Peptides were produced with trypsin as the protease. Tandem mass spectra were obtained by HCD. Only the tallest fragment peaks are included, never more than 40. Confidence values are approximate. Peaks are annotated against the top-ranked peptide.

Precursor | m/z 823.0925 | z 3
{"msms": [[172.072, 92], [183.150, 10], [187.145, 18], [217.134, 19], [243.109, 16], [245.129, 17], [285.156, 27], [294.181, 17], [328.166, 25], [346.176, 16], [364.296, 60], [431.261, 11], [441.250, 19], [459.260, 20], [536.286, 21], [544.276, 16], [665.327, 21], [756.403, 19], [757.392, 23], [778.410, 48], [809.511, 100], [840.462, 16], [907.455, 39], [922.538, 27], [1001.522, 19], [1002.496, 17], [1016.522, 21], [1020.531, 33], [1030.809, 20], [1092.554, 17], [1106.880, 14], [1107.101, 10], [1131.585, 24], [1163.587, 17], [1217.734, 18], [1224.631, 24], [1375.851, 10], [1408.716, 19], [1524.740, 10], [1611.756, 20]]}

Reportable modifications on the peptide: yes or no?
Yes, the following: carbamylation on the N-terminus.

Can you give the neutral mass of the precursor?
It is 2466.256 Da, since (m/z − 1.00728) × 3 gives that value.

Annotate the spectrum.
172.07 [b1], 285.16 [b2], 294.18 [y2], 328.17 [int PFT-H2O], 346.18 [int PFT], 459.26 [int IPFT], 536.29 [y4], 665.33 [y5], 778.41 [y6], 907.46 [y7], 1020.53 [y8], 1224.63 [y10], 1524.74 [y13], 1611.76 [y14]

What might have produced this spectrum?
(+43.01)-QIPFTILSGDQGFLELENQFK
Estimated probability: 99%